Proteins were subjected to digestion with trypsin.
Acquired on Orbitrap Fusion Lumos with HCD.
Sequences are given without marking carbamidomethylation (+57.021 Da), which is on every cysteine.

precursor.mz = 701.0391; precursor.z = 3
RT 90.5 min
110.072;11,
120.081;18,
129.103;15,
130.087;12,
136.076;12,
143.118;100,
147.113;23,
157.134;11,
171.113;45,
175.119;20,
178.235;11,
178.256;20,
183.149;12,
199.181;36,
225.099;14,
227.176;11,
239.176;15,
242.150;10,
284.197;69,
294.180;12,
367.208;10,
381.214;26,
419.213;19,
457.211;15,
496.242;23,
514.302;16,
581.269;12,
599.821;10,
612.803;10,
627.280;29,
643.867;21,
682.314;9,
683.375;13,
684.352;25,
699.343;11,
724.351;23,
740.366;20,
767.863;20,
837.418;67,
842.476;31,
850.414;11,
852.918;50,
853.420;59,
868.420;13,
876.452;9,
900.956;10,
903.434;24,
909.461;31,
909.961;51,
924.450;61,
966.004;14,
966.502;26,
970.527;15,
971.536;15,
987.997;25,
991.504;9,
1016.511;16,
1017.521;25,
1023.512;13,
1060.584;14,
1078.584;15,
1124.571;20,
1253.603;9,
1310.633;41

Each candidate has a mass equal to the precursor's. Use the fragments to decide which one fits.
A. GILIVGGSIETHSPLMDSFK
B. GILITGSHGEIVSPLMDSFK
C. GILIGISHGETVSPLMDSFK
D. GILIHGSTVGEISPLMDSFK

C (GILIGISHGETVSPLMDSFK). Matches (b and y ions) = 14 for A, 16 for B, 21 for C and 14 for D.

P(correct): 99%
Interpreted peaks:
| m/z | ion |
|---|---|
| 110.072 | imm(H) |
| 120.081 | imm(F) |
| 129.103 | y1-H2O+ |
| 130.087 | y1-NH3+ |
| 143.118 | a2+ |
| 147.113 | y1+ |
| 171.113 | b2+ |
| 199.181 | int(IL-CO) |
| 225.099 | int(SH) |
| 227.176 | int(IL) |
| 284.197 | b3+ |
| 294.180 | y2+ |
| 381.214 | y3+ |
| 419.213 | y7++ |
| 457.211 | int(PLMD) |
| 496.242 | y4+ |
| 627.280 | y5+ |
| 724.351 | y13++ |
| 740.366 | y6+ |
| 767.863 | y14++ |
| 837.418 | y7+ |
| 852.918 | y16++ |
| 853.420 | y16++ isotope |
| 900.956 | y17-NH3++ |
| 909.461 | y17++ |
| 909.961 | y17++ isotope |
| 924.450 | y8+ |
| 966.004 | y18++ |
| 966.502 | y18++ isotope |
| 1023.512 | y9+ |
| 1060.584 | b11-H2O+ |
| 1078.584 | b11+ |
| 1124.571 | y10+ |
| 1253.603 | y11+ |
| 1310.633 | y12+ |
Further peaks fit a co-eluting peptide: REDQAVFGIIQGGTIPELR/3 at m/z 700.38, with y1+ 175.119, y4+ 514.302, b6+ 699.343, y8+ 842.476, b8+ 903.434, y9+ 970.527, b9+ 1016.511